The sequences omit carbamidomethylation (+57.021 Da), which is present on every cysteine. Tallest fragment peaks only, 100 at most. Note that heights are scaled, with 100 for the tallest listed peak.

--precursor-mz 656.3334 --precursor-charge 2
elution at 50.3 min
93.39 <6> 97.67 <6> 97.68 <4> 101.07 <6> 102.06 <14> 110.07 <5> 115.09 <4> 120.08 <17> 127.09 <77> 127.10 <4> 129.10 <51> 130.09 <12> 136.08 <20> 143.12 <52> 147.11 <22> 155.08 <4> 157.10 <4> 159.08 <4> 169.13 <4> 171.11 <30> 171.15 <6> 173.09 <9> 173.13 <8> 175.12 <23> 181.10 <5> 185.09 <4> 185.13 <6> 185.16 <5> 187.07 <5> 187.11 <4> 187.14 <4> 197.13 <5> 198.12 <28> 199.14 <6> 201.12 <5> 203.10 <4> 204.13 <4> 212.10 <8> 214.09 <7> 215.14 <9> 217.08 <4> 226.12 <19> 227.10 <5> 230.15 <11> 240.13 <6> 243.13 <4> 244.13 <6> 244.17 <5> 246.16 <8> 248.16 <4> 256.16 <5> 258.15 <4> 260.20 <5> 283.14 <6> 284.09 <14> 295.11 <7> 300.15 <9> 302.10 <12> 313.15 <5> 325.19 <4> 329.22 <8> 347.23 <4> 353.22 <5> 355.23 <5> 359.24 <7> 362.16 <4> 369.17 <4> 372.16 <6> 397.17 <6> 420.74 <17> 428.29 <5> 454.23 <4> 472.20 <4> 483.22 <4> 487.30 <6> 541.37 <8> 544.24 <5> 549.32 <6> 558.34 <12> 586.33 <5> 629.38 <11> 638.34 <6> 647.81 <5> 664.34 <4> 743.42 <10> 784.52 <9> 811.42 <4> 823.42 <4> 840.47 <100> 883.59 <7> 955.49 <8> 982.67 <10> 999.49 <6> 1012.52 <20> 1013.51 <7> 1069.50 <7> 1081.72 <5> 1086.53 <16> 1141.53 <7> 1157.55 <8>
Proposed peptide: GLEGDPNAAQLAR
Certainty: 0.99
Lower-ranked matches: n/a
Modified residues: none | Molecular formula: C54H90N18O20 | Calculated mass: 1310.6579 Da | Matched intensity: 36% | Cleavages seen: 11 of 12 | Precursor neutral mass: 1310.652 Da | Order not shown by the fragments: G1-L2
Peak annotations: 101.07 imm Q, 102.06 imm E, 143.12 a2, 171.11 b2, 175.12 y1, 246.16 y2, 283.14 int PNA, 284.09 int EGD-H2O, 300.15 b3, 302.10 int EGD, 359.24 y3, 420.74 y8²⁺, 472.20 b5, 487.30 y4, 558.34 y5, 629.38 y6, 743.42 y7, 840.47 y8, 955.49 y9, 1012.52 y10

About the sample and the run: Protease for the digest: trypsin. Mass spectrometer: Q Exactive Plus. Fragmentation method: HCD.